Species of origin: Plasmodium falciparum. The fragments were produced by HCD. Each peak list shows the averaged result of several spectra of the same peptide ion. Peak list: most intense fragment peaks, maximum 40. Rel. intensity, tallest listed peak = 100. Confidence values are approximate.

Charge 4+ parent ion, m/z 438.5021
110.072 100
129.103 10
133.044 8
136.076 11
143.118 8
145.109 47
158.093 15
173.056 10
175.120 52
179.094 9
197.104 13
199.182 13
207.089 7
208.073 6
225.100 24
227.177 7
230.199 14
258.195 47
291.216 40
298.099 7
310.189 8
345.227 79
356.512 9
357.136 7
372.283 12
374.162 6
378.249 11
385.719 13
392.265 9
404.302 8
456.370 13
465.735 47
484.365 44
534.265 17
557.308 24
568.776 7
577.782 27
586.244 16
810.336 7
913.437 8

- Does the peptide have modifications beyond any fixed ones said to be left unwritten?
  Yes, specifically an iTRAQ 4-plex tag on the N-terminus and carbamidomethylation on C7.

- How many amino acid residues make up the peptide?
  Residues: 14.

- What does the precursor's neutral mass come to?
  In daltons, 1749.979, from (m/z − 1.00728) × 4.

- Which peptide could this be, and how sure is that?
  - [+144.1021]-IILISHC[+57.0215]GRPDGLR, 99%

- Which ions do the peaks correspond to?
  y1 = 175.120 | y3 = 345.227 | y5 = 557.308 | y7++ = 385.719 | y8++ = 465.735 | y9++ = 534.265 | y9+++ = 356.512 | y10++ = 577.782 | b1 = 258.195 | b3 = 484.365 | y1-NH3 = 158.093 | y8-NH3 = 913.437 | y10-H2O++ = 568.776 | a1 = 230.199 | a3 = 456.370 | internal DG = 173.056 | internal SH-CO = 197.104 | internal IL-CO = 199.182 | internal SH-H2O = 207.089 | internal SH = 225.100 | internal IL = 227.177 | internal HC[+57.0215] = 298.099 | internal C[+57.0215]GR = 374.162 | immonium H = 110.072 | immonium C(cam) = 133.044 | tag ion = 145.109

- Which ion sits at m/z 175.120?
  m/z 175.120 is identified as y1, representing the last residue (R), charge 1+.